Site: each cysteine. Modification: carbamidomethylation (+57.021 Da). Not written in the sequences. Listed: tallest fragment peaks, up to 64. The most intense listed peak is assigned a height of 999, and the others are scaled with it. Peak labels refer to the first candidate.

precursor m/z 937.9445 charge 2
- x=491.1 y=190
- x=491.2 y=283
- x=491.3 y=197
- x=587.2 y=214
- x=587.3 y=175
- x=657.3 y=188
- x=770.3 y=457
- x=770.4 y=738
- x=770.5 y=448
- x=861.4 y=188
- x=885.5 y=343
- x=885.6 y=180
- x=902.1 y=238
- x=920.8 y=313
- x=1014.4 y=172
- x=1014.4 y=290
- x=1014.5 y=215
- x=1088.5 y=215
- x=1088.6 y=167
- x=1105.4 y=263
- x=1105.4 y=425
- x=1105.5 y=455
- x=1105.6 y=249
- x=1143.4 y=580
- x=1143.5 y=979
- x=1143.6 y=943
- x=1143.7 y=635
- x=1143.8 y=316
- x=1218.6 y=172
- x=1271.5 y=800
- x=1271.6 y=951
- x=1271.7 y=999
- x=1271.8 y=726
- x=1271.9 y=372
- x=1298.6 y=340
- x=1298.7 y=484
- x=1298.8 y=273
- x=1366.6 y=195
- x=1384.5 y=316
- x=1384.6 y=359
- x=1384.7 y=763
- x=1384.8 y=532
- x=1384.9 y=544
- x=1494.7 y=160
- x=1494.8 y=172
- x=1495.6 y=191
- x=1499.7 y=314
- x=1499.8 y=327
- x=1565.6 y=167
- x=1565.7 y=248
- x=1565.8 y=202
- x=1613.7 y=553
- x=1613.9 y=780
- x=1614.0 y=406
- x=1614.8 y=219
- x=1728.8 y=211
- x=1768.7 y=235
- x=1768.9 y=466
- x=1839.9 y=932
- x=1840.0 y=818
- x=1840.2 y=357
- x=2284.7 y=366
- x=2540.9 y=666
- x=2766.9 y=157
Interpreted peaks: 1271.7 is y10; 1143.5 is y9; 1613.9 is y13; 1384.7 is y11; 770.4 is y6; 1105.5 is b9; 885.5 is y7; 1499.8 is y12; 1014.4 is y8; 491.2 is b4; 1565.7 is b13; 1088.5 is b9-NH3; 587.2 is b5-NH3; 1728.8 is b14; 1366.6 is y11-H2O; 1495.6 is b12 13C; 861.4 is b7; 657.3 is y5; 1494.8 is b12; 1218.6 is b10
Best candidate: NFNDIKEEDIFEAYK
Match confidence: 0.99
Also possible: none close
Modifications: none
Elemental formula: C85H123N19O29
Intensity explained: 31%
Protein: Translation initiation factor IF-2 (infB, Q6MTQ0)
Protein positions: 601-615
Precursor neutral mass: 1873.874 Da
Residues the ladder does not order: N1-F2, F11-E12

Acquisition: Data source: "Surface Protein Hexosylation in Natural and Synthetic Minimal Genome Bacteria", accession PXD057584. Organisms in this study: Mycoplasmoides genitalium G37 and Mycoplasma mycoides subsp. capri str. GM12. The study tests whether the surface protein hexosylation system, which uses hexoses cleaved from exogenous oligosaccharides, is conserved in minimal-genome mycoplasmas, including the synthetic minimal bacterium JCVI-Syn3A. Membrane-enriched proteins were digested and analysed by LC-MS/MS to find hexosylated peptides and sites. The protease here was trypsin. Spectra were acquired on LTQ Orbitrap Velos Pro. Low-resolution MS/MS; allow 0.5 m/z on fragment masses.